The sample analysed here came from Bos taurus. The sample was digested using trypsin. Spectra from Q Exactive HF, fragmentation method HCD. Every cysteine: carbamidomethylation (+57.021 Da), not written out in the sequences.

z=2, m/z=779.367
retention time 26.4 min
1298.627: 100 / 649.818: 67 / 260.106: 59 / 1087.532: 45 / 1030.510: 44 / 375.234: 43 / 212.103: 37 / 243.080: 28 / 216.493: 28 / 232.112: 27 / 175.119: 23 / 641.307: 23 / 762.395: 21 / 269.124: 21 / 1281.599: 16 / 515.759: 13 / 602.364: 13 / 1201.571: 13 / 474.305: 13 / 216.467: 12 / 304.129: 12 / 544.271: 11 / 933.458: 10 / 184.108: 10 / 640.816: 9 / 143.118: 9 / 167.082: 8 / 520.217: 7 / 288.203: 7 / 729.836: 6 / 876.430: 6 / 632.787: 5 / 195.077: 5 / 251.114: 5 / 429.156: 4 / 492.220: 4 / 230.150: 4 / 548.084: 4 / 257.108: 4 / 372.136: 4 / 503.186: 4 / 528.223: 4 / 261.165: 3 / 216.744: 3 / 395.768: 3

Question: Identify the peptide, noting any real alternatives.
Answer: VCPNGPGNCQVSLR
Match probability: 0.99

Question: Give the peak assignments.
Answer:
* 175.12 = y1
* 184.11 = int PN-CO
* 212.10 = int PN
* 232.11 = a2
* 260.11 = b2
* 269.12 = int PNG
* 288.20 = y2
* 372.14 = int CPN
* 375.23 = y3
* 429.16 = int CPNG
* 474.31 = y4
* 515.76 = y9++
* 528.22 = b5
* 544.27 = y10++
* 602.36 = y5
* 640.82 = y12-H2O++
* 641.31 = y12-NH3++
* 649.82 = y12++
* 729.84 = y13++
* 762.40 = y6
* 876.43 = y7
* 933.46 = y8
* 1030.51 = y9
* 1087.53 = y10
* 1201.57 = y11
* 1281.60 = y12-NH3
* 1298.63 = y12

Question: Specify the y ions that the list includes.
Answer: y1, y2, y3, y4, y5, y6, y7, y8, y9, y10, y11, y12 and y13.

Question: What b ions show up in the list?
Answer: b2 and b5.

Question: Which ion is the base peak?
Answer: The ion y12 gives the peak at m/z 1298.627; it corresponds to the last 12 residues (PNGPGNCQVSLR), charge 1+.

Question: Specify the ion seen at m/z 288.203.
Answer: You are looking at y2 at m/z 288.203, which corresponds to the last 2 residues (LR), charge 1+.